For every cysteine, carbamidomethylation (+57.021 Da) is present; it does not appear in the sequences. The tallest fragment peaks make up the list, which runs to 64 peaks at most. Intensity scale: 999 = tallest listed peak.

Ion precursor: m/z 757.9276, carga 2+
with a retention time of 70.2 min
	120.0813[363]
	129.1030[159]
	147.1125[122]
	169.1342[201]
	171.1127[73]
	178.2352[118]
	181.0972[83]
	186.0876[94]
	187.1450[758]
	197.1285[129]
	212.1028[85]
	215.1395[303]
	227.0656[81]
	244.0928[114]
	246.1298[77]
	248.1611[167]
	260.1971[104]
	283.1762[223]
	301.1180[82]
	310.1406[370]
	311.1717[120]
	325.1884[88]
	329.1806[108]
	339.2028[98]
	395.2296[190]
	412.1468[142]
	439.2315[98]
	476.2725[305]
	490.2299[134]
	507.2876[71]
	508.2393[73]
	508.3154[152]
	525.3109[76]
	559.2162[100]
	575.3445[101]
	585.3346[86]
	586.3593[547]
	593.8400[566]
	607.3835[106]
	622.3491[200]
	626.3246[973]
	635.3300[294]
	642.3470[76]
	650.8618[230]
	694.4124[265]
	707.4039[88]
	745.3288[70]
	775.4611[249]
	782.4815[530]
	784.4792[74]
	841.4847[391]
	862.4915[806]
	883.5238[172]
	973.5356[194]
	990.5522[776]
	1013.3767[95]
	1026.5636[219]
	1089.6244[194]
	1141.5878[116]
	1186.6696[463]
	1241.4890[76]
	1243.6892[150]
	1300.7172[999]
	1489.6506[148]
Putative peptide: TLGGPVQSSLVSELK (confidence 99%)
Mass error: +3.6 ppm
Share of listed intensity explained: 52%
Residues whose order the peaks leave open: S9-L10, S12-E13
Ion assignments: 147.1125 is y1; 260.1971 is y2; 476.2725 is y4; 575.3445 is y5; 775.4611 is y7; 862.4915 is y8; 990.5522 is y9; 1089.6244 is y10; 1186.6696 is y11; 593.8400 is y11++; 1243.6892 is y12; 622.3491 is y12++; 1300.7172 is y13; 650.8618 is y13++; 707.4039 is y14++; 215.1395 is b2; 329.1806 is b4; 525.3109 is b6; 129.1030 is y1-H2O; 973.5356 is y9-NH3; 585.3346 is y11-NH3++; 642.3470 is y13-NH3++; 197.1285 is b2-H2O; 311.1717 is b4-H2O; 507.2876 is b6-H2O; 187.1450 is a2; 171.1127 is int LG; 212.1028 is int GGP; 325.1884 is int PVQ

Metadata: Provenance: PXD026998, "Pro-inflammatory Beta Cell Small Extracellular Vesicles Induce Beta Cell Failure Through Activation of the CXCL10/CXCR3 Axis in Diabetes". Sample source (organism): Mus musculus. Sample conditions: strain: MIN6; material: small extracellular vesicles from beta cells. Proteolysis was carried out with trypsin. Setup: Orbitrap Fusion Lumos, HCD.